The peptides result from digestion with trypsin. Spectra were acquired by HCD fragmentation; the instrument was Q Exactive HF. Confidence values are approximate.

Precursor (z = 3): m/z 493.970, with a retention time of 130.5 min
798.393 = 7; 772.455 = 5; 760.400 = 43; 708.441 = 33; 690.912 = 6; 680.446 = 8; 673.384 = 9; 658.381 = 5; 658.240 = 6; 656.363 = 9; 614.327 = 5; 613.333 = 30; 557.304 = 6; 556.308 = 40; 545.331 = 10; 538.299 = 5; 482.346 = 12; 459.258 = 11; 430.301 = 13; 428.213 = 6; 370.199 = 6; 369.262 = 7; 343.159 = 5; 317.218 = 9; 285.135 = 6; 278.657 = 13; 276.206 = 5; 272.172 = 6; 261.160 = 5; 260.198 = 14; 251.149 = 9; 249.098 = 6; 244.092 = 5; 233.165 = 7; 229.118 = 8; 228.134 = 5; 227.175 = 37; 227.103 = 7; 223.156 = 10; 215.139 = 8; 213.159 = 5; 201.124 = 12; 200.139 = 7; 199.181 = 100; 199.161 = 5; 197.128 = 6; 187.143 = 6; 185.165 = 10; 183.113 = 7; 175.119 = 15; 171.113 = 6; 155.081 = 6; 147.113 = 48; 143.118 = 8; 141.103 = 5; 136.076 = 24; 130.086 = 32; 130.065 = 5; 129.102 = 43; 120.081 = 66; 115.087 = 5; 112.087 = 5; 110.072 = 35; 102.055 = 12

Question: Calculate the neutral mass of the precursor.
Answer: Taking the proton mass 1.00728 off the m/z and then multiplying by 3 gives 1478.888 Da.

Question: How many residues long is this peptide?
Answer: 13 residues in total.

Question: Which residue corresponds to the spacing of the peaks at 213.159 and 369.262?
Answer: Gap: 156.103 | Match: arginine (R) | Residue mass: 156.101

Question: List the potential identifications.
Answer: VLRIPEVQDLGLK [firm]

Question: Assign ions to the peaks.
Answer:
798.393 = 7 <unassigned>; 772.455 = 5 <y7>; 760.400 = 43 <unassigned>; 708.441 = 33 <b6>; 690.912 = 6 <y12²⁺>; 680.446 = 8 <a6>; 673.384 = 9 <y6>; 658.381 = 5 <b12-H2O²⁺>; 658.240 = 6 <unassigned>; 656.363 = 9 <y6-NH3>; 614.327 = 5 <unassigned>; 613.333 = 30 <unassigned>; 557.304 = 6 <unassigned>; 556.308 = 40 <unassigned>; 545.331 = 10 <y5>; 538.299 = 5 <unassigned>; 482.346 = 12 <b4>; 459.258 = 11 <unassigned>; 430.301 = 13 <y4>; 428.213 = 6 <unassigned>; 370.199 = 6 <unassigned>; 369.262 = 7 <b3>; 343.159 = 5 <VQD internal>; 317.218 = 9 <y3>; 285.135 = 6 <unassigned>; 278.657 = 13 <unassigned>; 276.206 = 5 <unassigned>; 272.172 = 6 <unassigned>; 261.160 = 5 <unassigned>; 260.198 = 14 <y2>; 251.149 = 9 <unassigned>; 249.098 = 6 <unassigned>; 244.092 = 5 <unassigned>; 233.165 = 7 <b4-NH3²⁺>; 229.118 = 8 <unassigned>; 228.134 = 5 <unassigned>; 227.175 = 37 <unassigned>; 227.103 = 7 <unassigned>; 223.156 = 10 <unassigned>; 215.139 = 8 <unassigned>; 213.159 = 5 <b2>; 201.124 = 12 <unassigned>; 200.139 = 7 <unassigned>; 199.181 = 100 <unassigned>; 199.161 = 5 <unassigned>; 197.128 = 6 <unassigned>; 187.143 = 6 <unassigned>; 185.165 = 10 <a2>; 183.113 = 7 <unassigned>; 175.119 = 15 <unassigned>; 171.113 = 6 <unassigned>; 155.081 = 6 <unassigned>; 147.113 = 48 <y1>; 143.118 = 8 <unassigned>; 141.103 = 5 <unassigned>; 136.076 = 24 <unassigned>; 130.086 = 32 <y1-NH3>; 130.065 = 5 <unassigned>; 129.102 = 43 <y1-H2O>; 120.081 = 66 <unassigned>; 115.087 = 5 <unassigned>; 112.087 = 5 <immonium R-NH3>; 110.072 = 35 <unassigned>; 102.055 = 12 <immonium E>

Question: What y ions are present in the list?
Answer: y1, y2, y3, y4, y5, y6, y7 and y12.

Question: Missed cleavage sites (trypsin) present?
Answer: 1 skipped, after R3.